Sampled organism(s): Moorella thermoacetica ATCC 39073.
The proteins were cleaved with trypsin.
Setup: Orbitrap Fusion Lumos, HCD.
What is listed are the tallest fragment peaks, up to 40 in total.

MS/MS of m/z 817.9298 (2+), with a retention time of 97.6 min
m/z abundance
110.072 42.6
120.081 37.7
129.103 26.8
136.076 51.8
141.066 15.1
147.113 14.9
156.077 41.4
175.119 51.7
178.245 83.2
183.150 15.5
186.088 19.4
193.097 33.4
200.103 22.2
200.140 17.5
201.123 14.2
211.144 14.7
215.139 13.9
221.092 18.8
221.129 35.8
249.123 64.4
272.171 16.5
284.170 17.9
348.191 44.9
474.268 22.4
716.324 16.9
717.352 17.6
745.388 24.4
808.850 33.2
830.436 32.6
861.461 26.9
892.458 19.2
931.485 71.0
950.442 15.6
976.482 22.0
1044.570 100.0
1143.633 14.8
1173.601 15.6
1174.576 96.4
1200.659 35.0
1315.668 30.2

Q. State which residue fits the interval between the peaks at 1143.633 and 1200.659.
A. Peak-to-peak difference 57.026; matches glycine (G), residue mass 57.021.

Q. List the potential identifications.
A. GYVDGVLTLQDALDR, probability 0.90

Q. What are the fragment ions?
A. 175.119 (y1), 474.268 (y4), 717.352 (y6), 830.436 (y7), 931.485 (y8), 1044.570 (y9), 1143.633 (y10), 1200.659 (y11), 221.092 (b2), 193.097 (a2), 136.076 (imm(Y))

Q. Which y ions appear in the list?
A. y1, y4, y6, y7, y8, y9, y10 and y11.